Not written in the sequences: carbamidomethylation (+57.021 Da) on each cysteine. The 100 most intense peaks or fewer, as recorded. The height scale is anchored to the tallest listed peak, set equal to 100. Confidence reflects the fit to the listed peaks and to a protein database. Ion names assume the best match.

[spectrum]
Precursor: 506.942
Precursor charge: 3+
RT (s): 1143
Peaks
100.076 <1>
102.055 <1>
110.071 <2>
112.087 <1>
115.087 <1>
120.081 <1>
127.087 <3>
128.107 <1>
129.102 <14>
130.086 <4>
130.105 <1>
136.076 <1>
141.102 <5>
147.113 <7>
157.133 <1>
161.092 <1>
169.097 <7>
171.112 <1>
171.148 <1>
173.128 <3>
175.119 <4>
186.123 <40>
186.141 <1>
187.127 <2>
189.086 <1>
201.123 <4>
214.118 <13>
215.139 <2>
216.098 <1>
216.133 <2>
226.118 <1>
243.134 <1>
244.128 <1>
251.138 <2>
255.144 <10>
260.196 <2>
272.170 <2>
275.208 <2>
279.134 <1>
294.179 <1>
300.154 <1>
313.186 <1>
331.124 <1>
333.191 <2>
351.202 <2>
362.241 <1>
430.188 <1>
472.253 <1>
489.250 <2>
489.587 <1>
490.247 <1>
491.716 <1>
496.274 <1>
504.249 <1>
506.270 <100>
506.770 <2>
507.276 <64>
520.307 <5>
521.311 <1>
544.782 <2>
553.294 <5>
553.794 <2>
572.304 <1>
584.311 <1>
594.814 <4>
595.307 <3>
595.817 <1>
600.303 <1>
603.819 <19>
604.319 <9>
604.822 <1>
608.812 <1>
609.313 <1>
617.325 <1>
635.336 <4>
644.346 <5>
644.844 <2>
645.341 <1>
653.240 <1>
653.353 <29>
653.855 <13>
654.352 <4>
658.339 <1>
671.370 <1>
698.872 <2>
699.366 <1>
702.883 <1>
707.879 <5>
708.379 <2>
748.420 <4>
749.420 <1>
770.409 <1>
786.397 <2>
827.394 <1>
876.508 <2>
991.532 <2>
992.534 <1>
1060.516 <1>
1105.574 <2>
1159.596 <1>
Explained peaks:
129.102	y1-H2O
130.086	y1-NH3
130.105	y1-H2O isotope
147.113	y1
161.092	int(TS-CO)
173.128	int(VT-CO)
186.123	a2
187.127	a2 isotope
189.086	int(TS)
201.123	int(VT)
214.118	b2
216.098	int(TN)
216.133	int(SK)
244.128	int(DK)
275.208	y2
313.186	b3
331.124	int(TND)
362.241	y3
496.274	y9++
520.307	y5
521.311	y5 isotope
544.782	y10-NH3++
553.294	y10++
553.794	y10++ isotope
594.814	y11-H2O++
595.307	y11-NH3++
603.819	y11++
604.319	y11++ isotope
604.822	y11++ 2nd isotope
617.325	y6-H2O
635.336	y6
644.346	y12-H2O++
644.844	y12-H2O++ isotope
645.341	y12-H2O++ 2nd isotope
653.353	y12++
653.855	y12++ isotope
654.352	y12++ 2nd isotope
702.883	y13++
748.420	y7
749.420	y7 isotope
876.508	y8
991.532	y9
992.534	y9 isotope
1105.574	y10
Proposed sequence: NVVTNDKLDGTSKK
ID confidence: confident
Theoretical neutral mass: 1517.8049 Da
Bonds covered: 12 of 13
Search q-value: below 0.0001
Protein's organism: Marchantia polymorpha
Observed mass: 1517.804 Da
Residues whose order the peaks leave open: G10-T11

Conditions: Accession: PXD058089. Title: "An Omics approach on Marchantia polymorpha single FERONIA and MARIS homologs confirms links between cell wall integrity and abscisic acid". The origin of the sample is Marchantia polymorpha. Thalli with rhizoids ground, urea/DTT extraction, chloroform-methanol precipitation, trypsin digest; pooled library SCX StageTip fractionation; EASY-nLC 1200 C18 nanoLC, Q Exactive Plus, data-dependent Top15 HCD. Recorded for this sample: run type: fraction series; material: thallus with rhizoids; pooled conditions: Tak-1, Tak-2, Mpfer-1, Mpmri-1; extract: strong cation exchange fractionation; fraction: SCX fraction 8. The proteins underwent trypsin digestion. The instrument in this experiment was Q Exactive Plus; ions were fragmented by HCD.